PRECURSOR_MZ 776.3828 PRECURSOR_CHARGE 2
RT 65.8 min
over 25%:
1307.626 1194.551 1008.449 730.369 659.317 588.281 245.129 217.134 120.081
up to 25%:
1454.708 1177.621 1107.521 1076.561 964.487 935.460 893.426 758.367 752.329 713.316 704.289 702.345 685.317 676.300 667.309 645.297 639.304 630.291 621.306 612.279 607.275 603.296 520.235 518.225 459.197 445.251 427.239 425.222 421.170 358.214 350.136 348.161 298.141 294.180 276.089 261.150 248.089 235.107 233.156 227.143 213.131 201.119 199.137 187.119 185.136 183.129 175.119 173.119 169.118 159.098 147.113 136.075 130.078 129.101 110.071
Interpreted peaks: {"y1": 147.113, "y2": 294.180, "y3": 425.222, "y4": 588.281, "y5": 659.317, "y6": 730.369, "y8": 1008.449, "y9": 1107.521, "y10": 1194.551, "y11": 1307.626, "y12": 1454.708, "b2": 245.129, "b3": 358.214, "b4": 445.251, "b8": 893.426, "b9": 964.487, "y1-H2O": 129.101, "b4-H2O": 427.239, "a2": 217.134, "internal-YA": 235.107, "internal-DYA": 350.136, "internal-DYAA": 421.170, "imm(F)": 120.081, "imm(Y)": 136.075}
Candidate: PFISVDYAAYMFK
P(correct): 0.99
Modifications: none; Elemental formula: C76H106N14O19S; Precursor mass error: +2.0 ppm; Intensity explained: 60%; Cleavages seen: 11 of 12; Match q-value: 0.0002; Cleavage: one end was not made by the enzyme; Order not fixed by the main ion series: D6-Y7

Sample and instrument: Protease used: trypsin.